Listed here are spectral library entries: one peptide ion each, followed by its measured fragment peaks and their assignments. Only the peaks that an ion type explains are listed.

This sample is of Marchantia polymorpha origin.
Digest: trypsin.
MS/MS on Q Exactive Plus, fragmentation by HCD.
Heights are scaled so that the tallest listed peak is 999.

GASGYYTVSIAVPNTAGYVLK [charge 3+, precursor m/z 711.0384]
<peaks>
[101.071,106] a2
[129.066,83] b2
[129.102,91] y1-H2O
[130.086,55] y1-NH3
[136.075,166] immonium Y
[147.112,122] y1
[173.128,55] internal-TV-CO
[201.123,77] internal-TV
[212.102,148] internal-PN
[216.096,49] b3
[260.195,82] y2
[272.160,72] internal-SIA
[295.139,48] internal-PNT-H2O
[313.150,91] internal-PNT
[359.263,41] y3
[371.227,37] internal-VSIA
[436.180,52] b5
[472.761,109] y9-H2O++
[473.258,130] y9-NH3++
[481.767,544] y9++
[579.352,111] y5
[604.273,84] internal-PNTAGY
[650.385,76] y6
[751.435,168] y7
[781.346,70] b8-H2O
[799.377,60] b8
[848.452,33] y8-NH3
[865.485,126] y8
[868.381,90] b9-H2O
[886.395,71] b9
[944.510,54] y9-H2O
[945.502,69] y9-NH3
[962.528,999] y9
[1052.498,67] b11-H2O
[1061.578,69] y10
[1132.635,79] y11
</peaks>
Match probability: 99%

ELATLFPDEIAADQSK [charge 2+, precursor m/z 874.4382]
<peaks>
[120.081,43] immonium F
[147.113,42] y1
[173.092,35] internal-AT
[215.139,142] a2
[243.133,152] b2
[261.160,38] internal-LF
[286.176,56] a3
[296.160,45] b3-H2O
[314.171,83] b3
[362.205,62] y3
[397.208,235] b4-H2O
[415.218,123] b4
[477.232,61] y4
[510.292,184] b5-H2O
[528.306,74] b5
[548.265,92] y5
[610.789,68] y11++
[619.305,106] y6
[657.361,95] b6-H2O
[675.373,38] b6
[732.387,47] y7
[861.426,59] y8
[976.460,59] y9
[1055.499,47] y10-H2O
[1073.510,999] y10
[1220.576,521] y11
[1333.671,122] y12
[1434.706,73] y13
[1505.731,40] y14
</peaks>
Match probability: 99%

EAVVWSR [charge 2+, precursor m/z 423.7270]
<peaks>
[102.055,70] a1
[143.117,33] internal-AV-CO
[158.091,18] y1-NH3
[159.092,99] immonium W
[171.112,25] internal-AV
[171.149,151] internal-VV-CO
[173.092,236] a2
[175.119,262] y1
[183.076,167] b2-H2O
[199.144,55] internal-VV
[201.087,281] b2
[245.124,51] y2-NH3
[262.150,293] y2
[274.152,58] y4++
[282.143,112] b3-H2O
[286.153,42] internal-VW
[300.154,54] b3
[381.211,27] b4-H2O
[430.216,32] y3-H2O
[431.204,53] y3-NH3
[448.229,999] y3
[529.282,23] y4-H2O
[530.270,24] y4-NH3
[547.297,820] y4
[567.289,23] b5-H2O
[646.366,323] y5
[717.403,43] y6
</peaks>
Match probability: 99%

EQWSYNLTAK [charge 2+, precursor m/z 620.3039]
<peaks>
[102.055,272] a1
[129.102,169] y1-H2O
[130.086,83] y1-NH3
[136.075,188] immonium Y
[147.112,170] y1
[159.091,999] immonium W
[200.139,42] y2-H2O
[201.122,40] y2-NH3
[218.149,178] y2
[240.097,619] b2-H2O
[241.080,152] b2-NH3
[246.123,76] internal-WS-CO
[258.107,304] b2
[274.116,64] internal-WS
[319.196,313] y3
[365.144,59] internal-SYN
[426.175,134] b3-H2O
[432.279,165] y4
[478.227,47] internal-SYNL
[483.238,154] y8-NH3++
[546.323,337] y5
[546.772,63] y9-H2O++
[709.385,427] y6
[778.401,52] y7-H2O
[796.417,891] y7
[982.496,820] y8
</peaks>
Match probability: 99%